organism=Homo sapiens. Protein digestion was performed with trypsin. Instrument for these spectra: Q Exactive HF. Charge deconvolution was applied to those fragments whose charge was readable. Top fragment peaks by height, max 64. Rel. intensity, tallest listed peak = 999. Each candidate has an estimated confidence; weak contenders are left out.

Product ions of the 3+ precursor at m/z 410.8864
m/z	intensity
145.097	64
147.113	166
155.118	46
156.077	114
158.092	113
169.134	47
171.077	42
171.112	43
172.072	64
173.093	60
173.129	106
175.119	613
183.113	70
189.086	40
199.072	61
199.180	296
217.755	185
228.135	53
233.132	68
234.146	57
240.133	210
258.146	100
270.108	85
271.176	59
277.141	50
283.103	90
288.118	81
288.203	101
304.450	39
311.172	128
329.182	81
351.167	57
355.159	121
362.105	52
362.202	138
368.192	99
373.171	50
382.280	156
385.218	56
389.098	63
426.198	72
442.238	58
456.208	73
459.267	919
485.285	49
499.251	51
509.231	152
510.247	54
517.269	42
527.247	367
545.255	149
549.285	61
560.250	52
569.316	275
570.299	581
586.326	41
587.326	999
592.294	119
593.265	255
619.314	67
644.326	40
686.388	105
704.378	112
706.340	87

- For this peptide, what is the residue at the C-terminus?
  That is arginine (R).

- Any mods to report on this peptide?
  No, nothing to report.

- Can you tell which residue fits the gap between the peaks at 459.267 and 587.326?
  Gap 128.059: glutamine (Q), residue mass 128.059.

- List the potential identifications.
  EKDTAVQGNIR
Posterior probability: 99%

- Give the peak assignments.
  y1 at 175.119, y2 at 288.203, y4 at 459.267, y5 at 587.326, y6 at 686.388, b2 at 258.146, b3 at 373.171, b5 at 545.255, b6 at 644.326, y1-NH3 at 158.092, y2-NH3 at 271.176, y3-NH3 at 385.218, y4-NH3 at 442.238, y5-NH3 at 570.299, b2-H2O at 240.133, b3-H2O at 355.159, b4-H2O at 456.208, b5-H2O at 527.247, TA-CO internal at 145.097, AV internal at 171.112, GN internal at 172.072, TA internal at 173.093, VQ internal at 228.135, DTA-H2O internal at 270.108, DTA internal at 288.118

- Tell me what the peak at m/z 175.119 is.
  m/z 175.119 is assigned as y1, that is, the last residue (R), charge 1+.

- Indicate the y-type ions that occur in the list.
  y1, y2, y4, y5 and y6.

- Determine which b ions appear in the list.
  b2, b3, b5 and b6.